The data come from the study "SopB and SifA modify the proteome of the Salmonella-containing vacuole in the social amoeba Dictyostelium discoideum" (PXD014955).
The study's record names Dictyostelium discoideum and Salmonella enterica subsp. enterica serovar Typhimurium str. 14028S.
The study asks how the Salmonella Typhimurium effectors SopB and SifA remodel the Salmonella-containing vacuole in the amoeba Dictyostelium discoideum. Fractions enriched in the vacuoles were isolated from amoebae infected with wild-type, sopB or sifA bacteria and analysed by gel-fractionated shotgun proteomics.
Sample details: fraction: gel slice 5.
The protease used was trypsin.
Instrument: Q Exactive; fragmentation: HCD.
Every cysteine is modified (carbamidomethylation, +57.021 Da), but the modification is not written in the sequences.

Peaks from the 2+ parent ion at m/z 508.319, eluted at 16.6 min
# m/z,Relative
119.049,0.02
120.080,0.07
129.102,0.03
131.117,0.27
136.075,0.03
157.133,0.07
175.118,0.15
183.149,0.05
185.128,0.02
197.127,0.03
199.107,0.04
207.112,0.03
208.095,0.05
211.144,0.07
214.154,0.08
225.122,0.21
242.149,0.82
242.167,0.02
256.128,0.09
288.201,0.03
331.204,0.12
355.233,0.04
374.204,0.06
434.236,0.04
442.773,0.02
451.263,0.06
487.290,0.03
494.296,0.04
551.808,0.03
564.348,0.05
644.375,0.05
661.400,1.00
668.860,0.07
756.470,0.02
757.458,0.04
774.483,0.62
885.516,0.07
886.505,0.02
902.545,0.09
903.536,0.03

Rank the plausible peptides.
IQLPLYLR (confidence 99%)

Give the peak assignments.
y_1 175.118, y_2 288.201, y_3 451.263, y_4 564.348, y_5 661.400, y_5(2+) 331.204, y_6 774.483, y_7 902.545, b_2 242.149, b_3 355.233, y_3-NH3 434.236, y_5-NH3 644.375, y_6-NH3 757.458, y_7-NH3 885.516, b_2-NH3 225.122, a_2 214.154, int(LP-CO) 183.149, int(LP) 211.144, int(PLY) 374.204, int(LPLY) 487.290, imm Y 136.075